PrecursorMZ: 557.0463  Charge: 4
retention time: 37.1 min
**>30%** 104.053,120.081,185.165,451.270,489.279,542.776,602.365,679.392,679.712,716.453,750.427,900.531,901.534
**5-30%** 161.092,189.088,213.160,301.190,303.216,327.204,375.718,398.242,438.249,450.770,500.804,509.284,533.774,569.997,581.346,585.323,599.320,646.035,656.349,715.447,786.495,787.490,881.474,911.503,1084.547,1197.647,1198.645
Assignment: LRPVDFT[-18.0106]SEGIFMAGLAHGPK
Conf.: 35%
Could also be: LRPVDFTS[-18.0106]EGIFMAGLAHGPK - 25%; LRPVDFTSE[-18.0106]GIFMAGLAHGPK - 20%
Localization is not certain.
Protein match: Heterodisulfide reductase subunit A (SAMN02745219_00967, A0A1M6DM15) | Location: 867-887 | Observed mass: 2224.156 Da
Assigned peaks for the first candidate: immonium M = 104.053; immonium F = 120.081; y3+ = 301.190; y8++ = 375.718; y4+ = 438.249; y5+ = 509.284; b10-H2O++ = 533.774; b10++ = 542.776; b5+ = 581.346; b11++ = 599.320; y7+ = 679.392; y8+ = 750.427; y9+ = 881.474; b10+ = 1084.547; b11+ = 1197.647; y12+ = 1198.645

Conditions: The sample was sourced from Desulfofundulus sp. TPOSR. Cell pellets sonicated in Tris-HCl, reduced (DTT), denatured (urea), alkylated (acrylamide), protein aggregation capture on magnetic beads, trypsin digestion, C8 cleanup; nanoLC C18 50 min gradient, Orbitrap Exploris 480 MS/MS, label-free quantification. Sample details: strain: TPOSR (DSM 110707); genome: GCF_011393055.1; material: cells; treatment: lactate (20 mM) as electron donor; time: mid-exponential phase. Digest: trypsin. Acquired on Orbitrap Exploris 480 with HCD.